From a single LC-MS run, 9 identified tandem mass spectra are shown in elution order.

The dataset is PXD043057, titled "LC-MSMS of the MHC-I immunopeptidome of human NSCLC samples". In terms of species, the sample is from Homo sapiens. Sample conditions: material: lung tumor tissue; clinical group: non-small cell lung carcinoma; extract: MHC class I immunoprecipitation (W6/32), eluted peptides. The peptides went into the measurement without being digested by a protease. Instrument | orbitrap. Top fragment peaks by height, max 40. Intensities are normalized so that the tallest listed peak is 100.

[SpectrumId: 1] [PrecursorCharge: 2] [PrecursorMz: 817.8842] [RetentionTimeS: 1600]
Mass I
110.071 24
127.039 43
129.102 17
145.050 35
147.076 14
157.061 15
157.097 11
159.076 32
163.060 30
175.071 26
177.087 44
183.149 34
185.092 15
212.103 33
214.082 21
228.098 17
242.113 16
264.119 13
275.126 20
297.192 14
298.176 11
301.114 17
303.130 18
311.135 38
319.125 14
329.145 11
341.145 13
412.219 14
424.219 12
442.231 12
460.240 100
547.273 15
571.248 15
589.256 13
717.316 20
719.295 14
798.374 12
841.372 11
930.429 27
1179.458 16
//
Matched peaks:
| m/z | ion |
|---|---|
| 177.087 | y2 |
| 212.103 | b3-H2O |
| 159.076 | b2 |
| 930.429 | b12 |
| 717.316 | b9 |
| 303.130 | y4-H2O |
| 571.248 | b8-H2O |
| 319.125 | internal-SSGS |
| 589.256 | b8 |
| 264.119 | y3 |
| 798.374 | b10-H2O |
| 442.231 | internal-PISSG |
| 298.176 | internal-PIS |
Rank 1: ASASGSGAQVGGPISSGSSA 90%
Elemental formula: C64H107N21O29

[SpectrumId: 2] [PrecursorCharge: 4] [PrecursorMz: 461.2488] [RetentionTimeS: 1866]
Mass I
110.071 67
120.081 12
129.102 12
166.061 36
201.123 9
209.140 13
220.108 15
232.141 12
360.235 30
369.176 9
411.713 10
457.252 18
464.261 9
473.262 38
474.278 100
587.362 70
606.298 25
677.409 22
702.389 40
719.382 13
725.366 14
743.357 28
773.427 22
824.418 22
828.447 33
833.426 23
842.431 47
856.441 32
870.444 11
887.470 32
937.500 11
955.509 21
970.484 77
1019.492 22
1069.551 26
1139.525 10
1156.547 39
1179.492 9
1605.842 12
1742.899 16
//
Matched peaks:
| m/z | ion |
|---|---|
| 474.278 | y4 |
| 587.362 | y5 |
| 110.071 | H immonium |
| 842.431 | b7 |
| 702.389 | y6 |
| 887.470 | y8 |
| 360.235 | y3 |
| 1069.551 | b9 |
| 824.418 | b7-H2O |
| 773.427 | y7 |
| 955.509 | b8 |
| 457.252 | y4-NH3 |
| 1742.899 | y15 |
| 209.140 | a2 |
| 1605.842 | y14 |
| 120.081 | F immonium |
| 232.141 | y2 |
| 870.444 | y8-NH3 |
| 937.500 | b8-H2O |
| 201.123 | internal-SL |
Rank 1: VHSRFQSLNADINKRG 99%
Elemental formula: C78H128N28O24

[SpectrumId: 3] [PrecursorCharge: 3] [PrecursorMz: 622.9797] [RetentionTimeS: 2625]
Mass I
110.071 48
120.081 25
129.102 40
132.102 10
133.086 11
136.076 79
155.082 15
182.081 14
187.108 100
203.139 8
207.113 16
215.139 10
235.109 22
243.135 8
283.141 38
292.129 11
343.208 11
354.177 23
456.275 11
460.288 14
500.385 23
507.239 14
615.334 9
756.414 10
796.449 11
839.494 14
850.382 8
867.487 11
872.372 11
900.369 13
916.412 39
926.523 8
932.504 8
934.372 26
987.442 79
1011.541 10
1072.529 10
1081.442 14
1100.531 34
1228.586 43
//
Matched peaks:
| m/z | ion |
|---|---|
| 187.108 | y2 |
| 987.442 | b8 |
| 110.071 | H immonium |
| 1228.586 | b10 |
| 916.412 | b7 |
| 283.141 | internal-QPG |
| 1100.531 | b9 |
| 354.177 | internal-PGQA |
| 1072.529 | a9 |
Rank 1: HPTHEWQALQPGQAVPA 90%
Elemental formula: C84H123N25O24

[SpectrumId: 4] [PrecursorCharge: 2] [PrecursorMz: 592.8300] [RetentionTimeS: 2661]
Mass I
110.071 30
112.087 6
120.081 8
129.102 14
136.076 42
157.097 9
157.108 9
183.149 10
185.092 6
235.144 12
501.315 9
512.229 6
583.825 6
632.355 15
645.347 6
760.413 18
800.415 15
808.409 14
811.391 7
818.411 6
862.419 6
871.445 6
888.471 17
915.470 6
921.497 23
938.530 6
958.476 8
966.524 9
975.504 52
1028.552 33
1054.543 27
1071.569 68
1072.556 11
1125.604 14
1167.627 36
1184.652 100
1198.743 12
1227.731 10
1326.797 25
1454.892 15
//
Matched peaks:
| m/z | ion |
|---|---|
| 1184.652 | p |
| 1028.552 | y8 |
| 800.415 | y6-H2O |
| 966.524 | b7 |
| 112.087 | R-NH3 immonium |
| 583.825 | p-H2O++ |
| 818.411 | y6 |
| 938.530 | a7 |
Rank 1: RPLWRQESL 90%
Elemental formula: C53H85N17O14
Likely also present: LPSQQMVNRL/2 at m/z 593.32, with y4 501.315, y5 632.355, y6 760.413, y7 888.471, y8 975.504, b9 1054.543, y9 1072.556

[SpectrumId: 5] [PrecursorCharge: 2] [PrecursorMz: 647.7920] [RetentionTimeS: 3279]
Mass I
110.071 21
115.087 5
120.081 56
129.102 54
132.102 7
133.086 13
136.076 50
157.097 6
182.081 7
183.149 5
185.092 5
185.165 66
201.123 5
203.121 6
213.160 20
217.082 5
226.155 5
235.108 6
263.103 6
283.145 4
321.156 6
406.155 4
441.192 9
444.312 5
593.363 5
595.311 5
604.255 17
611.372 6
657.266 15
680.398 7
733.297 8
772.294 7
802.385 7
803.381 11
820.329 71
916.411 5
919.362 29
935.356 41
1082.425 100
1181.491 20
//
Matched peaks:
| m/z | ion |
|---|---|
| 1082.425 | y8 |
| 820.329 | y6 |
| 185.165 | a2 |
| 120.081 | F immonium |
| 136.076 | Y immonium |
| 935.356 | y7 |
| 213.160 | b2 |
| 1181.491 | y9 |
| 604.255 | y4 |
| 441.192 | y3 |
| 733.297 | y5 |
| 182.081 | y1 |
| 321.156 | y2-NH3 |
| 235.108 | internal-FD-CO |
| 263.103 | internal-FD |
| 217.082 | internal-SE |
Rank 1: IVFDSEYCRY 99%
Elemental formula: C59H83N13O18S

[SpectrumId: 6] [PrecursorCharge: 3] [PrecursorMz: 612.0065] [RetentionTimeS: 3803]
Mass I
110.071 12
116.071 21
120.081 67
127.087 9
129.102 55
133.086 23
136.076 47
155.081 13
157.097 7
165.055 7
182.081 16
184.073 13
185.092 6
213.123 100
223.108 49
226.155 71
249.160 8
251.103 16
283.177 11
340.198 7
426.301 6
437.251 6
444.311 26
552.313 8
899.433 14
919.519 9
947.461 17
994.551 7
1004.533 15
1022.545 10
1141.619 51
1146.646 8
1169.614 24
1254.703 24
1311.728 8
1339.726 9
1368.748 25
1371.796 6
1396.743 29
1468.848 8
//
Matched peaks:
| m/z | ion |
|---|---|
| 213.123 | y2 |
| 226.155 | internal-PK |
| 120.081 | F immonium |
| 1141.619 | a10 |
| 223.108 | a2 |
| 136.076 | Y immonium |
| 1396.743 | b13 |
| 1368.748 | a13 |
| 1169.614 | b10 |
| 116.071 | y1 |
| 251.103 | b2 |
| 1004.533 | b9-H2O |
| 155.081 | internal-GP |
| 283.177 | internal-GPK |
| 1022.545 | b9 |
| 127.087 | internal-GP-CO |
| 1339.726 | b12 |
| 1311.728 | a12 |
| 552.313 | y6 |
| 994.551 | a9 |
| 340.198 | internal-GGPK |
Rank 1: SYLKRLCGTFLGGPKPP 99%
Elemental formula: C85H136N22O21S

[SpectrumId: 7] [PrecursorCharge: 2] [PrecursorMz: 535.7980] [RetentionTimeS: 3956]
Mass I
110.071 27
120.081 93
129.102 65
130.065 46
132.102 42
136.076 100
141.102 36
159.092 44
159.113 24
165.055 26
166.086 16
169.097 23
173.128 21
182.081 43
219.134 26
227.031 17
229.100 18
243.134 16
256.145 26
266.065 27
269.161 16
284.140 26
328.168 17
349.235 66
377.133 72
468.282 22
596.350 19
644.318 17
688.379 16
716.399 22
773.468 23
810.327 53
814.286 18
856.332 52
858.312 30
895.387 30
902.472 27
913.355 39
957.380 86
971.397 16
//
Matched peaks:
| m/z | ion |
|---|---|
| 159.092 | W immonium |
| 132.102 | y1 |
| 219.134 | y2 |
| 716.399 | y6 |
| 468.282 | b4 |
Rank 1: KPEIPWTSL 90%
Elemental formula: C51H79N11O14

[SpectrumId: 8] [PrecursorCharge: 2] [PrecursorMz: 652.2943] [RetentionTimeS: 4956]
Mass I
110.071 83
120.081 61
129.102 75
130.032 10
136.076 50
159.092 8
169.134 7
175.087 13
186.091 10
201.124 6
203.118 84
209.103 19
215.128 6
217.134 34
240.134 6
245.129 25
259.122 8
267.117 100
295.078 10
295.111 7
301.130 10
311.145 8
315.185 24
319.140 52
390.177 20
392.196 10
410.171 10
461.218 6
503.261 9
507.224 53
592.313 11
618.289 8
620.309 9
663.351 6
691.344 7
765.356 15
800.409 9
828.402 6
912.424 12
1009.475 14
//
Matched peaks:
| m/z | ion |
|---|---|
| 267.117 | a2 |
| 110.071 | H immonium |
| 120.081 | F immonium |
| 507.224 | internal-PFFD |
| 319.140 | y2 |
| 136.076 | Y immonium |
| 217.134 | internal-FP-CO |
| 245.129 | internal-FP |
| 390.177 | y3 |
| 209.103 | internal-AH |
| 765.356 | y6 |
| 1009.475 | y8 |
| 912.424 | y7 |
| 301.130 | y2-H2O |
| 410.171 | internal-FFD |
| 392.196 | internal-FPF |
| 503.261 | y4 |
| 620.309 | internal-PFFDI |
| 618.289 | y5 |
| 691.344 | internal-PFFDIA |
| 295.111 | b2 |
Rank 1: M(ox)FPFFDIAHY 99%
Elemental formula: C65H82N12O15S

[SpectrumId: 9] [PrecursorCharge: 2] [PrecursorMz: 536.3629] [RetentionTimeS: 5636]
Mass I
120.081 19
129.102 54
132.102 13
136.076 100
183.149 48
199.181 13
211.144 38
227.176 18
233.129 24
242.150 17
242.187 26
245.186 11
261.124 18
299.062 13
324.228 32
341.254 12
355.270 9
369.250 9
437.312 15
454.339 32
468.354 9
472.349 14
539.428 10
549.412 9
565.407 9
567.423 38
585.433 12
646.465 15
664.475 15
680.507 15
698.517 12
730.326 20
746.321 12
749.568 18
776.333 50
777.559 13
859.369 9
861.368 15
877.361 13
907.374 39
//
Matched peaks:
| m/z | ion |
|---|---|
| 136.076 | Y immonium |
| 324.228 | internal-PLL |
| 454.339 | y4-H2O |
| 233.129 | a2 |
| 261.124 | b2 |
| 227.176 | y2-H2O |
| 437.312 | internal-PLLL |
| 664.475 | internal-PLLLKV |
| 472.349 | y4 |
| 132.102 | y1 |
| 341.254 | internal-LKV |
| 698.517 | y6 |
| 585.433 | y5 |
| 245.186 | y2 |
| 565.407 | internal-PLLLK |
| 468.354 | internal-LLLK |
| 355.270 | internal-LLK |
Rank 1: YPLLLKVLL 99%
Elemental formula: C55H94N10O11